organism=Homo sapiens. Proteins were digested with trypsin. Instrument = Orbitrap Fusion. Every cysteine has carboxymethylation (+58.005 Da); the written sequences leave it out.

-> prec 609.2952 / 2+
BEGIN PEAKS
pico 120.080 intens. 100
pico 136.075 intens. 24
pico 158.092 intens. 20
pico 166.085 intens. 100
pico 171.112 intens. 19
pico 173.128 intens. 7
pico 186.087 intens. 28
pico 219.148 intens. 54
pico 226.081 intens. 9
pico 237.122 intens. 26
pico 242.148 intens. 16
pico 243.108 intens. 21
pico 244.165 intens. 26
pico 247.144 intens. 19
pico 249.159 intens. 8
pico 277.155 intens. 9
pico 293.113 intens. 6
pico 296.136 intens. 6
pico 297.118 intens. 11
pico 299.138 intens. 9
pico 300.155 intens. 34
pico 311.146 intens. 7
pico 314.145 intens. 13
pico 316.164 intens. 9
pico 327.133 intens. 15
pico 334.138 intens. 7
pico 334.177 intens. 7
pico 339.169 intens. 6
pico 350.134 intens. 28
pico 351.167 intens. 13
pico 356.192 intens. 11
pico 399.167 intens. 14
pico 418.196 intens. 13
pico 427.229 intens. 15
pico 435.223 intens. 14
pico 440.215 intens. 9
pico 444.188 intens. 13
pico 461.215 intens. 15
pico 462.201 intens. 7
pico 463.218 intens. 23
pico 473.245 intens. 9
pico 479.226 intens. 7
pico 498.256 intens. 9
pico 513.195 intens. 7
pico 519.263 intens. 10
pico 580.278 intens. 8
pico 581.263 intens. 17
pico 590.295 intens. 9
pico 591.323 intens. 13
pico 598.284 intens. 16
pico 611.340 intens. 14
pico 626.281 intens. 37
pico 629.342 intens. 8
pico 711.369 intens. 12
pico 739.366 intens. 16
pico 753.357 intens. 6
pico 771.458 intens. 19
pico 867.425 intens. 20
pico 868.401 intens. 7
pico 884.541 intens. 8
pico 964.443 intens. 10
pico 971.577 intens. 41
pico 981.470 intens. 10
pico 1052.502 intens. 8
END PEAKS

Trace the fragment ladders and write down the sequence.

The precursor at m/z 609.2952 with charge 2+ has a neutral mass of 1216.576 Da.

In the y series, reading runs from the C-terminus and begins at water plus a proton (19.018):
y1 166.085: +147.067 = F
y2 237.122: +71.037 = A
y3 351.167: +114.045 = N
y4 479.226: +128.059 = Q
Mass difference, last y ion to MH+: 738.36 = unidentified residues

b series, read from the N-terminus, beginning at a proton (1.007):
b2 171.112: +170.105 = possibly A + V, or G + L/I
b3 300.155: +129.043 = E
b4 463.218: +163.063 = Y
b5 626.281: +163.063 = Y
b6 739.366: +113.085 = L/I
b7 867.425: +128.059 = Q
b8 981.470: +114.045 = N
b9 1052.502: +71.032 = A
Remaining mass between the last b ion and MH+ - H2O: 147.07 = F

These steps get as far as {170.105}EYYLQNAF, leaving the gaps open. Mass does not tell L from I, so L stands for either.

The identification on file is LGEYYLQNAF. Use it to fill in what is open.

LG weighs 170.106, for the gap of 170.105.
The whole peptide comes to 1216.576 Da, against 1216.576 measured.

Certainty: secure
Marked peaks: 120.080 immonium F, 136.075 immonium Y, 158.092 internal NA-CO, 166.085 y1, 171.112 b2, 186.087 internal NA, 237.122 y2, 242.148 internal LQ, 243.108 internal QN, 249.159 internal YL-CO, 277.155 internal YL, 293.113 internal EY, 299.138 internal YY-CO, 300.155 b3, 314.145 internal QNA, 327.133 internal YY, 334.138 y3-NH3, 350.134 internal GEY, 351.167 y3, 356.192 internal LQN, 427.229 internal LQNA, 435.223 a4, 440.215 internal YYL, 461.215 y4-H2O, 462.201 y4-NH3, 463.218 b4, 479.226 y4, 513.195 internal GEYY, 598.284 a5, 626.281 b5, 711.369 a6, 739.366 b6, 867.425 b7, 964.443 b8-NH3, 981.470 b8, 1052.502 b9